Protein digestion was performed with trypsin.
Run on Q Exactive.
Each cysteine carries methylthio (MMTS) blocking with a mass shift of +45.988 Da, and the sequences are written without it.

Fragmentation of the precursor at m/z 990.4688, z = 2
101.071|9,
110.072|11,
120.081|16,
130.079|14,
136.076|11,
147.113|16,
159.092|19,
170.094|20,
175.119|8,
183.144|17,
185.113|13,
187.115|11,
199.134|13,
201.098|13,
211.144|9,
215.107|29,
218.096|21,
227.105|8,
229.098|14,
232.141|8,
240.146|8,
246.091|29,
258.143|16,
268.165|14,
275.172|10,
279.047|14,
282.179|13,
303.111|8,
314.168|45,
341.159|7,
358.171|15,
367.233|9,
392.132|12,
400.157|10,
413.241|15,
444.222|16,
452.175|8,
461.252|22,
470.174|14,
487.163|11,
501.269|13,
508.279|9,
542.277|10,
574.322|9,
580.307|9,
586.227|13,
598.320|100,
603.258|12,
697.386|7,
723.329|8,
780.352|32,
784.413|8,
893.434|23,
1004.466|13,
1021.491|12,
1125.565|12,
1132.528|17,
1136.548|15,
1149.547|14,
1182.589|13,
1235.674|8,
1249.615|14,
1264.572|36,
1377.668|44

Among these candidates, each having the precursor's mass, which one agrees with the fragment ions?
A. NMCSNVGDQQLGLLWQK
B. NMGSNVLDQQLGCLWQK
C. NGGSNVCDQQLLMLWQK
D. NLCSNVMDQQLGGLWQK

NMGSNVLDQQLGCLWQK, option B. Matching b and y ions: 4 for A, 13 for B, 3 for C and 3 for D.

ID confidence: 0.90
Assigned peaks: 1377.668 y11, 1264.572 y10, 780.352 y6, 246.091 b2, 893.434 y7, 461.252 y3, 218.096 a2, 159.092 imm W, 1132.528 y9-17, 444.222 y3-17, 147.113 y1, 258.143 y2-17, 358.171 int GSNV, 1149.547 y9, 586.227 b6-17, 1004.466 y8-17, 603.258 b6, 1021.491 y8, 487.163 b5-17, 275.172 y2, 101.071 imm Q, 723.329 y5, 303.111 b3